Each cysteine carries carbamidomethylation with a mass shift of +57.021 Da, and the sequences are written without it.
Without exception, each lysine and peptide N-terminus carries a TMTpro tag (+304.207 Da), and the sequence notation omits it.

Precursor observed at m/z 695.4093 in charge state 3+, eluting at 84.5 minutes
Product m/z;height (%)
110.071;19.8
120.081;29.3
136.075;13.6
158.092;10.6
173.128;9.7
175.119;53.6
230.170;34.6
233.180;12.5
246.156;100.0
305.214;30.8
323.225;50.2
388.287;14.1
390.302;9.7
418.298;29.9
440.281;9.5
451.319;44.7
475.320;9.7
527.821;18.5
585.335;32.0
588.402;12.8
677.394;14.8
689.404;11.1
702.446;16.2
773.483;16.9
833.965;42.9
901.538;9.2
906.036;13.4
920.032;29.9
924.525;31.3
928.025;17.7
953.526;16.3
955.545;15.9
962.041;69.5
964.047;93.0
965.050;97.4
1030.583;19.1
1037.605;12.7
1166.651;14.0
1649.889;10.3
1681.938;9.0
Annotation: 175.119 = y1 +R, 246.156 = y2 +A, 585.335 = y5 +PLE, 527.821 = y9²⁺, 833.965 = y16²⁺, 418.298 = b1 +L, 475.320 = b2 +G, 588.402 = b3 +I, 702.446 = b5 +GG, 773.483 = b6 +A, 901.538 = b7 +Q, 1030.583 = b8 +E, 920.032 = b15²⁺, 955.545 = b16²⁺ +A, 158.092 = y1-NH3, 924.525 = y8-NH3, 1037.605 = y9-NH3, 1166.651 = y10-NH3, 1649.889 = y16-NH3, 390.302 = a1, 689.404 = parent-H2O³⁺, 305.214 = intact tag
Possible peptides:
1. LGIGGAQELSLRPLEAR (99%)
Modified residues: only the fixed ones | Explained intensity: 49% | Bonds covered: 10 of 16 | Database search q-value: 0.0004 | Species: Homo sapiens | Order not shown by the fragments: L9-R12, P13-E15

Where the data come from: Source species: Homo sapiens. The enzyme used for digestion was trypsin. These are HCD spectra acquired on Orbitrap Exploris 480.